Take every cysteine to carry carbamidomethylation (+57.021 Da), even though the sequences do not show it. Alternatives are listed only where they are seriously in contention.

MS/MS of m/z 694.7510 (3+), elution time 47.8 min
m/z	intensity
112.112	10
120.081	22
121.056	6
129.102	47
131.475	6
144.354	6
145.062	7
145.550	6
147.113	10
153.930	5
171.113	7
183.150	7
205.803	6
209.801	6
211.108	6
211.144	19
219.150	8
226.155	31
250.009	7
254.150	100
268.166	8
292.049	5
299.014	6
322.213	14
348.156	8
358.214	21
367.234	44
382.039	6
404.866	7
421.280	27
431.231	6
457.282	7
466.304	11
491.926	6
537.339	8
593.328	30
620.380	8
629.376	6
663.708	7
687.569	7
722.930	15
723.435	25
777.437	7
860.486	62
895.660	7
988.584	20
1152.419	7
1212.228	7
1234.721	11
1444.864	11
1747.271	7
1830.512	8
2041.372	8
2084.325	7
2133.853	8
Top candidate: (+26)-LNLVATPLFVKPGIPYSVK
Estimated confidence: 0.85
Next best: none found
Modifications: an acetaldehyde adduct on the N-terminus; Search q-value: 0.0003; Stretches of unproven order: L1-N2, P7-L8, F9-V10, P12-I14, P15-V18
Fragment assignments: 254.150 -> b2 | 860.486 -> y8 | 129.102 -> y1-H2O | 367.234 -> b3 | 226.155 -> a2 | 593.328 -> y5 | 723.435 -> y13++ M+1 | 120.081 -> imm(F) | 358.214 -> internal PLF | 988.584 -> y9 | 211.144 -> internal PL | 722.930 -> y13++ | 1234.721 -> y11 | 466.304 -> b4 | 1444.864 -> y13 | 112.112 -> a1 | 147.113 -> y1 | 348.156 -> internal PYS | 620.380 -> b6-H2O | 268.166 -> internal PGI | 537.339 -> b5 | 457.282 -> internal PLFV | 171.113 -> internal VA | 183.150 -> internal PL-CO | 431.231 -> internal GIPY

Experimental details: The proteins underwent trypsin digestion. Spectra from Q Exactive.